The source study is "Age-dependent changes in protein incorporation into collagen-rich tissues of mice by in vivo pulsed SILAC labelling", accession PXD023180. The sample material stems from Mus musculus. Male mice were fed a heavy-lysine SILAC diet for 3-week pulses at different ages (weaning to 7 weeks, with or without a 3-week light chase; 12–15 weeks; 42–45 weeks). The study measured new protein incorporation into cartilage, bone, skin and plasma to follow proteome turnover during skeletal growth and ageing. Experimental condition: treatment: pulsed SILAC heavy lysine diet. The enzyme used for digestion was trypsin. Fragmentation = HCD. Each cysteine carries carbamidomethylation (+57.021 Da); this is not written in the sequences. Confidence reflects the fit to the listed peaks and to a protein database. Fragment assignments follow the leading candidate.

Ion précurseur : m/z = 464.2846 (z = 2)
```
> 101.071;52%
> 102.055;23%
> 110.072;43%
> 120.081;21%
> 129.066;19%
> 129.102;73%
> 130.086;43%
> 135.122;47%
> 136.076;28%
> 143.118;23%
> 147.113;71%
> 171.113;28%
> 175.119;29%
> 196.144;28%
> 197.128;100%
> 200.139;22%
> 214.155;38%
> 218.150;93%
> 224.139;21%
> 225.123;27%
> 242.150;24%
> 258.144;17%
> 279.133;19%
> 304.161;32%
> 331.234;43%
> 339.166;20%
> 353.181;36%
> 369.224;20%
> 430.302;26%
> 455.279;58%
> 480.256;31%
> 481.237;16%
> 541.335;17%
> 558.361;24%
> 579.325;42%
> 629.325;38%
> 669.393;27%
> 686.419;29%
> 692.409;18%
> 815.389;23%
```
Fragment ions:
147.11,y(1) +K
218.15,y(2) +A
331.23,y(3) +I
430.30,y(4) +V
558.36,y(5) +Q
686.42,y(6) +Q
242.15,b(2) +QL
129.10,y(1)-H2O
130.09,y(1)-NH3
200.14,y(2)-H2O
541.34,y(5)-NH3
669.39,y(6)-NH3
224.14,b(2)-H2O
225.12,b(2)-NH3
353.18,b(3)-NH3
480.26,b(4)-H2O
481.24,b(4)-NH3
579.33,b(5)-H2O
692.41,b(6)-H2O
101.07,a(1)
214.16,a(2)
455.28,prec-H2O 2+
Sequences that fit: {"QLQQVIAK": "99%"}
PTMs: none | Precursor mass error: -0.3 ppm | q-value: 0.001 | Observed mass: 926.555 Da